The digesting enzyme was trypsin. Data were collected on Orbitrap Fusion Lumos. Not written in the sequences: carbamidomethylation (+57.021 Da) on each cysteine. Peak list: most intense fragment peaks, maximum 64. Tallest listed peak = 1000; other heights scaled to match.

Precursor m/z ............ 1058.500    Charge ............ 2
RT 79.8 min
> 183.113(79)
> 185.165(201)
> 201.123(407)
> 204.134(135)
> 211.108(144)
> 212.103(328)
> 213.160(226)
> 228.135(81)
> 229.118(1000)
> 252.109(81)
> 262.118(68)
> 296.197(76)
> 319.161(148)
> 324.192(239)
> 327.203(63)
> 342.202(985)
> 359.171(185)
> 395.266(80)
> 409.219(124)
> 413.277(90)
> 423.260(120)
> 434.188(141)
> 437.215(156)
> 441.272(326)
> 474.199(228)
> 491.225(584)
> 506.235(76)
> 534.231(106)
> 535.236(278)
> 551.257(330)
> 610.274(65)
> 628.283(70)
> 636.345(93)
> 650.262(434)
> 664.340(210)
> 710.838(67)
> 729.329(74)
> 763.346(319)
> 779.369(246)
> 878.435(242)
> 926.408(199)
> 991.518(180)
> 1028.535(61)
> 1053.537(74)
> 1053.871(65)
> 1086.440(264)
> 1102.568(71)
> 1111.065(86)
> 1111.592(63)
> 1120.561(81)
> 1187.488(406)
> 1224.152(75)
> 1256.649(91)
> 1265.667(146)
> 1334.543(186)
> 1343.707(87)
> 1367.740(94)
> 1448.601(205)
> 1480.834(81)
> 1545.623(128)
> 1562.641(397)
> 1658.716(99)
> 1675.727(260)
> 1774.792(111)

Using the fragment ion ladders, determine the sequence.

The precursor's neutral mass is 2114.985 Da, given m/z 1058.500 and charge 2+.

Beginning at water plus a proton (19.018), read the y ions from the C-terminus:
y2 204.134: +185.116 = tentatively G + K, order unknown
y3 319.161: +115.027 = D
y4 434.188: +115.027 = D
y5 535.236: +101.048 = T
y6 650.262: +115.026 = D
y7 763.346: +113.084 = L/I
y8 926.408: +163.062 = Y
y9 1086.440: +160.032 = C(+57.02)
y10 1187.488: +101.048 = T
y12 1448.601: +261.113 = tentatively F + N, order unknown
y13 1562.641: +114.040 = N
y14 1675.727: +113.086 = L/I
y15 1774.792: +99.065 = V
Between the last y ion and the whole peptide (MH+): 341.20 = an unassigned stretch

Starting from a proton (1.007), the b series reads from the N-terminus:
b2 229.118: +228.111 = tentatively D + L/I, or E + V, or M + P, order unknown
b3 342.202: +113.084 = L/I
b4 441.272: +99.070 = V

The steps fix (228.111 Da)LVLN(261.113 Da)TCYLDTDD(185.116 Da), where a mass stands for residues that they leave open. Each L may be isoleucine.

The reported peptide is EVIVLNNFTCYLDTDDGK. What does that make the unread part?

228.111 = EV (calculated 228.111)
261.113 = NF (calculated 261.111)
185.116 = GK (calculated 185.116)
Peptide mass: 2114.983 Da (calculated).

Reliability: 99%
Assigned peaks: internal-VI-CO 185.165 | a2 201.123 | y2 204.134 | b2-H2O 211.108 | internal-VI 213.160 | internal-LN 228.135 | b2 229.118 | internal-NF 262.118 | y3 319.161 | b3-H2O 324.192 | internal-VLN 327.203 | b3 342.202 | a4 413.277 | b4-H2O 423.260 | y4 434.188 | b4 441.272 | y5 535.236 | y6 650.262 | y7 763.346 | y8 926.408 | y9 1086.440 | y10 1187.488 | y12 1448.601 | y13-NH3 1545.623 | y13 1562.641 | y14 1675.727 | y15 1774.792